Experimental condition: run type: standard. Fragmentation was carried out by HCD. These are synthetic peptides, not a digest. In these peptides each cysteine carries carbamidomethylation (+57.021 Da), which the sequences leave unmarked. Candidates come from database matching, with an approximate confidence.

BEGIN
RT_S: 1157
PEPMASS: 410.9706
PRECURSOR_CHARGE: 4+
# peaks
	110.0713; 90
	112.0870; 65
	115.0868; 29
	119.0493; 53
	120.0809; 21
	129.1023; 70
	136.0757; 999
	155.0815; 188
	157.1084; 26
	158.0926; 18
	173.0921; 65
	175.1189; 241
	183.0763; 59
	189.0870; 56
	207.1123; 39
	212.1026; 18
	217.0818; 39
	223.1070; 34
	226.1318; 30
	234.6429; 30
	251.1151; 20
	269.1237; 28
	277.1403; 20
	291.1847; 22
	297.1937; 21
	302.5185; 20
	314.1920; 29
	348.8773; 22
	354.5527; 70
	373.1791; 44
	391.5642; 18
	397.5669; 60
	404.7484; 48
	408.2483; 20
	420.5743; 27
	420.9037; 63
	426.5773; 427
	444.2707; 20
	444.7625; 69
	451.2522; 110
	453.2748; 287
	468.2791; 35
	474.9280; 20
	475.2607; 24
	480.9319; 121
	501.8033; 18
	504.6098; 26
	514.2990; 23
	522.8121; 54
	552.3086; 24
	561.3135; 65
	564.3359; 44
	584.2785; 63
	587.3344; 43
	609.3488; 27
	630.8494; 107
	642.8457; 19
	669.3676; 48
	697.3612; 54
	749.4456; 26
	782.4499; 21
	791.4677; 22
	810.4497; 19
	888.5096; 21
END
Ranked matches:
  EAYSERPGGLLHRR | 99%
Modified residues: none; Formula: C70H113N25O21; Matched intensity: 78%; Order not shown by the fragments: G8-L10, H12-R13
Fragment assignments: imm(H) (110.07), imm(R-NH3) (112.09), imm(Y) (136.08), int(PG) (155.08), y1-H2O (157.11), y1-NH3 (158.09), a2 (173.09), y1 (175.12), b2-H2O (183.08), int(SE-CO) (189.09), int(PGG) (212.10), int(SE) (217.08), y3-NH3 2+ (226.13), y3 2+ (234.64), y4 2+ (291.18), y8 3+ (302.52), y2-NH3 (314.19), y9 3+ (354.55), y10 3+ (397.57), y7 2+ (404.75), y11 3+ (426.58), y8-NH3 2+ (444.76), y3-NH3 (451.25), y8 2+ (453.27), y3 (468.28), y12 3+ (480.93), y13 3+ (504.61), y9-NH3 2+ (522.81), y4-NH3 (564.34), y10-NH3 2+ (587.33), y11-NH3 2+ (630.85), y7-NH3 (791.47), y8-NH3 (888.51)